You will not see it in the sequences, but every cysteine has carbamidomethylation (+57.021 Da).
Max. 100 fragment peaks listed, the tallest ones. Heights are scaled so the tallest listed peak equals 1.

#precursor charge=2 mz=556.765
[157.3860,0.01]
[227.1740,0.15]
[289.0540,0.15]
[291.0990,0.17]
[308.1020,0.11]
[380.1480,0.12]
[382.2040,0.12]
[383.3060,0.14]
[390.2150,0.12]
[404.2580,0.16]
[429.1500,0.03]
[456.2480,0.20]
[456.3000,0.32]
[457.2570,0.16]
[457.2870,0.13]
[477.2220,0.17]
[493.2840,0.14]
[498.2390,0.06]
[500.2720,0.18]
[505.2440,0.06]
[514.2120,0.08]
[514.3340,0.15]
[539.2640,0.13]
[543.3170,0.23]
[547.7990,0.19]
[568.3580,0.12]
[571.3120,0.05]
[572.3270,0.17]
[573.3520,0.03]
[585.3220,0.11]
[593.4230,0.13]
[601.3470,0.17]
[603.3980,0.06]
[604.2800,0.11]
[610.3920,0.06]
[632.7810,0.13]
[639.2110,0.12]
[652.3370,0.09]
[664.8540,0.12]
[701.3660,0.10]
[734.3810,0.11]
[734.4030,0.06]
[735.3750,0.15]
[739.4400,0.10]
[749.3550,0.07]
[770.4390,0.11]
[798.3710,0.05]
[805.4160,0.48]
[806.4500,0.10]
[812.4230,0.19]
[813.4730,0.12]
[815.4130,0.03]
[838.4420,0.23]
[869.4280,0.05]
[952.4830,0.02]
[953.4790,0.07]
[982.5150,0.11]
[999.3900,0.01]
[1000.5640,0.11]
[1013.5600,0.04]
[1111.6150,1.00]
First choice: CFAYDPAIR
Posterior probability: 0.90
Modifications: only the fixed ones
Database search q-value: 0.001
Protein match: cyclin-dependent kinase (CHLRE_08g372550v5, A8JEV2)
Organism: Chlamydomonas reinhardtii
Precursor neutral mass: 1111.515 Da
Marked peaks:
456.3000  y4
571.3120  y5
734.3810  y6
805.4160  y7
952.4830  y8
308.1020  b2
639.2110  b5-H2O

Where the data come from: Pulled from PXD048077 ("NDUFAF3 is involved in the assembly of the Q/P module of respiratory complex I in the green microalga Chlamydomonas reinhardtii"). Organism(s): Chlamydomonas reinhardtii. Conditions of this sample: material: purified mitochondria; extract: immunoprecipitation eluate. Protein digestion was performed with trypsin. Instrument: Q Exactive.